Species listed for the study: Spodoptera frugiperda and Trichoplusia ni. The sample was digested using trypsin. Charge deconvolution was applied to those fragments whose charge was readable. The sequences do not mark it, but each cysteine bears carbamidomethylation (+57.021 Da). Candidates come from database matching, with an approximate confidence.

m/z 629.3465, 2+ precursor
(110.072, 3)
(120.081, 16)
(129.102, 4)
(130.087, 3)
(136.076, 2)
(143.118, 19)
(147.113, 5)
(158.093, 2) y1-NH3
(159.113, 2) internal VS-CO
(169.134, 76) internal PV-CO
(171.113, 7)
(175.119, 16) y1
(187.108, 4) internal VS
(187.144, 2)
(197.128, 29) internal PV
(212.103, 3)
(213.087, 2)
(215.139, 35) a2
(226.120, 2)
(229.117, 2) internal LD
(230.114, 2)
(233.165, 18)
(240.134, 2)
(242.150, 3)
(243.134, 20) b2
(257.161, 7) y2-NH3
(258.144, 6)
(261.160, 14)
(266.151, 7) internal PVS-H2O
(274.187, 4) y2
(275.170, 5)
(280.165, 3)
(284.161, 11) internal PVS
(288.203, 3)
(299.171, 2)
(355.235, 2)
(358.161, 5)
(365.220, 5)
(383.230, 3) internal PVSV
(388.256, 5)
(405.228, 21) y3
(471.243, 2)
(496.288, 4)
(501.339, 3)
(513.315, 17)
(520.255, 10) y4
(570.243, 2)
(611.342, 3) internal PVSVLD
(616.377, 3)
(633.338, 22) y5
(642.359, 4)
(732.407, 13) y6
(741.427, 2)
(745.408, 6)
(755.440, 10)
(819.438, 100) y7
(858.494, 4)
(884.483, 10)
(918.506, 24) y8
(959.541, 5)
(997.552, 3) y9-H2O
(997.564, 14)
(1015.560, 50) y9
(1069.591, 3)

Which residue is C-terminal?
Arginine [R].

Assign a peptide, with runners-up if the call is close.
- LEPVSVLDMVR (0.99)

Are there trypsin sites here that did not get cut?
No missed sites.

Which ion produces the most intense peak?
At m/z 819.438: y7, corresponding to the last 7 residues (SVLDMVR), charge 1+.

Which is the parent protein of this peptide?
Erlin-2 (LOC118271653, A0A2H1WGN6, Spodoptera frugiperda), residues 95 to 105.